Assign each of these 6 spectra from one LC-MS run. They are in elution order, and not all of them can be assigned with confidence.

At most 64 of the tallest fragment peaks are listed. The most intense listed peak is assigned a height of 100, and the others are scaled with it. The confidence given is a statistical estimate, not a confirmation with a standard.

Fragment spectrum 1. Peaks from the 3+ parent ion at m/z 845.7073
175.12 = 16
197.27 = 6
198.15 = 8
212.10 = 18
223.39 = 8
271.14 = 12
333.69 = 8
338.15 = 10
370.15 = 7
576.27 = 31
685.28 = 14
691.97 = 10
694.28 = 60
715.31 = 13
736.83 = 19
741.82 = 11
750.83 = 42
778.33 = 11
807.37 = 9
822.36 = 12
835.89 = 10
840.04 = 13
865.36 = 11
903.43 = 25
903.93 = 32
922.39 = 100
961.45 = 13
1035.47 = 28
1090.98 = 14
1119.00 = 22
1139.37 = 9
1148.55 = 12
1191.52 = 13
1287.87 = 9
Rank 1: [Delta:H(2)C(2)]-AGGSGGSDDHRYSNLIGSSDGATGDR (tentative, 40%)
Peak identities: y1 = 175.12, b3 = 212.10, b5-18 = 338.15, y6 = 576.27, b14-18^2+ = 685.28, b14^2+ = 694.28, b15-18^2+ = 741.82, b15^2+ = 750.83, y8 = 778.33, b16^2+ = 807.37, b17^2+ = 835.89, p-17^3+ = 840.04, y9 = 865.36, y17^2+ = 903.43, y17^2+ iso1 = 903.93, y10 = 922.39, y11 = 1035.47, y22^2+ = 1119.00, y12 = 1148.55

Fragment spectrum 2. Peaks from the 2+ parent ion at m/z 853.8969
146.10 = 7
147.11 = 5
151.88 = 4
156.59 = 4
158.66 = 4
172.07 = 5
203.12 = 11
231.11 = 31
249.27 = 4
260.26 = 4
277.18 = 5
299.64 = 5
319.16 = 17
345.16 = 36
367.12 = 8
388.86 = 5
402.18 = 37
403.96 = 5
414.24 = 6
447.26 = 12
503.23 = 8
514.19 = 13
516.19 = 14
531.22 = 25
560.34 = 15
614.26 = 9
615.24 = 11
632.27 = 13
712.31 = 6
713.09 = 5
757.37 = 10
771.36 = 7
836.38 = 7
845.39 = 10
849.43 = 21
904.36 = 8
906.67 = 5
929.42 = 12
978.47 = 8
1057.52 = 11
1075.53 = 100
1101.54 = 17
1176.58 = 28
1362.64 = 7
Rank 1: [Delta:H(2)C(2)]-FGNGETPESSDLKGDK (fairly confident, 90%)
Peak identities: a1 = 146.10, y1 = 147.11, internal GN = 172.07, a2 = 203.12, b2 = 231.11, y3 = 319.16, b3 = 345.16, b4 = 402.18, internal DLKG = 414.24, y4 = 447.26, a5 = 503.23, b5-17 = 514.19, internal PESSD = 516.19, b5 = 531.22, y5 = 560.34, b6-18 = 614.26, b6-17 = 615.24, b6 = 632.27, p-17^2+ = 845.39, y8 = 849.43, y9 = 978.47, y10-18 = 1057.52, y10 = 1075.53, y11 = 1176.58, y13 = 1362.64

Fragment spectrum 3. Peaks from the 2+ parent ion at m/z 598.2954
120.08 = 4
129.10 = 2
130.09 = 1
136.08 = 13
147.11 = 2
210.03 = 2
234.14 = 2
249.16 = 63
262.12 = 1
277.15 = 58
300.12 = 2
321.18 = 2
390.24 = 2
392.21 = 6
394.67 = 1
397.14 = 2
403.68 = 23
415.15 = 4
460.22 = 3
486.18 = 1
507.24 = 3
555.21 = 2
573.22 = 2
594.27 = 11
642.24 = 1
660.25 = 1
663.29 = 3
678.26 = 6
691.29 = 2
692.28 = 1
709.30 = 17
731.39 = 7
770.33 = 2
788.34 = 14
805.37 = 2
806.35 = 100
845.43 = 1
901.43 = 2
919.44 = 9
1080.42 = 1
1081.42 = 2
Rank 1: YIIPN[Deamidated]SDASSK (confident, 99%)
Peak identities: y1-18 = 129.10, y1-17 = 130.09, immonium Y = 136.08, y1 = 147.11, y2 = 234.14, a2 = 249.16, b2 = 277.15, internal PN[Deamidated]S = 300.12, y3 = 321.18, b3 = 390.24, y4 = 392.21, y8-18^2+ = 394.67, y8^2+ = 403.68, internal PN[Deamidated]SD = 415.15, y9^2+ = 460.22, internal PN[Deamidated]SDA = 486.18, y5 = 507.24, internal PN[Deamidated]SDAS = 573.22, y6 = 594.27, y7-18 = 691.29, y7 = 709.30, y8-18 = 788.34, y8 = 806.35, y9-18 = 901.43, y9 = 919.44

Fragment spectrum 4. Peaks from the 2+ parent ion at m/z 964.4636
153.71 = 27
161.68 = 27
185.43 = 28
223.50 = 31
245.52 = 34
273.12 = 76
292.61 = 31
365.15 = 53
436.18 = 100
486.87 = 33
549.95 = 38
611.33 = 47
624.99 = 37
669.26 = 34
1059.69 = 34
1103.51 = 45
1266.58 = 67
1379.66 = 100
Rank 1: YSNAILYDYDVH[Carbamidomethyl]GNVK (doubtful, 35%)
Peak identities: internal SNA = 273.12, b3 = 365.15, b4 = 436.18, y5 = 611.33, b9 = 1103.51, y10 = 1266.58, y11 = 1379.66

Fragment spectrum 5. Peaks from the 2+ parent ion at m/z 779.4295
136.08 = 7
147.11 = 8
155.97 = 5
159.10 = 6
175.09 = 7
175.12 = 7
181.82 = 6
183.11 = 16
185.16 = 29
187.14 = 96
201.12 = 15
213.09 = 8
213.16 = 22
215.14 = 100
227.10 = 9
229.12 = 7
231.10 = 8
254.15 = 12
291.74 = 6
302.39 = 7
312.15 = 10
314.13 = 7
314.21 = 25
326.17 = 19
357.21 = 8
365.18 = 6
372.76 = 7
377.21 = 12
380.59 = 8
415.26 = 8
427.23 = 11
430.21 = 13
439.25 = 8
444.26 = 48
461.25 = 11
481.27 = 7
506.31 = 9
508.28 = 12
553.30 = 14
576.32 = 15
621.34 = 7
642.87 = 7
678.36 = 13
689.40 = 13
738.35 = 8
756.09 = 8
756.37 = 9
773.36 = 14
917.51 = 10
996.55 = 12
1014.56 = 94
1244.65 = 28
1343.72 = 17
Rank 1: TLVTEPEVINW[Oxidation]IK (leaning, 70%)
Peak identities: y1 = 147.11, internal VT-18 = 183.11, internal LV-28 = 185.16, a2 = 187.14, internal VT = 201.12, internal TE-18 = 213.09, internal LV = 213.16, b2 = 215.14, internal EP = 227.10, internal EV = 229.12, internal TE = 231.10, b3 = 314.21, internal PEV = 326.17, b4 = 415.26, internal INW[Oxidation] = 430.21, internal PEVI = 439.25, y3-18 = 444.26, internal PEVIN = 553.30, y5 = 689.40, y7 = 917.51, y8-18 = 996.55, y8 = 1014.56, y10 = 1244.65, y11 = 1343.72

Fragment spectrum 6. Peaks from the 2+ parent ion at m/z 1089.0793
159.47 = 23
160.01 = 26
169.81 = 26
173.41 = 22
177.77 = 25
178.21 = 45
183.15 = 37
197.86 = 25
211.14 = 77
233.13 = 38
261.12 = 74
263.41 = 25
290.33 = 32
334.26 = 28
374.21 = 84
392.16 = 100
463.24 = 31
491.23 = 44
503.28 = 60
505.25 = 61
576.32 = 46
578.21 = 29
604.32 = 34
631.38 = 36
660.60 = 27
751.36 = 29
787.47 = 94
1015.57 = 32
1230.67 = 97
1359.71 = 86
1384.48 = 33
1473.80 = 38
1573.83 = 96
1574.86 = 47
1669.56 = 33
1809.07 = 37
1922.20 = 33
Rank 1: LPYMVTLETNLN[Deamidated]GVKNEIK (confident, 98%)
Peak identities: a2 = 183.15, b2 = 211.14, internal PY-28 = 233.13, internal PY = 261.12, b3 = 374.21, internal PYM = 392.16, internal PYMV = 491.23, y4 = 503.28, b4 = 505.25, a5 = 576.32, b5 = 604.32, y5 = 631.38, y7 = 787.47, y9 = 1015.57, y11 = 1230.67, y12 = 1359.71, y14 = 1573.83

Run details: The sample material stems from Flavobacterium johnsoniae UW101. The study characterises the O-glycoproteome of the gliding Bacteroidota bacterium Flavobacterium johnsoniae, identifying glycosylation sites and the major glycan structure. Cells were fractionated into membrane (cell envelope), soluble and culture fluid fractions. Each fraction was separated by SDS-PAGE into 12 bands and analysed. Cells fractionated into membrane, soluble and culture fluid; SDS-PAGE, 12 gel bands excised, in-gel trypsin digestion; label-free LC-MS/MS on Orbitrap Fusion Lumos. The sample: strain: UW101; extract: SDS-PAGE gel bands, trypsin digest. Peptides were generated by digestion with trypsin. Instrument of acquisition: Orbitrap Fusion Lumos.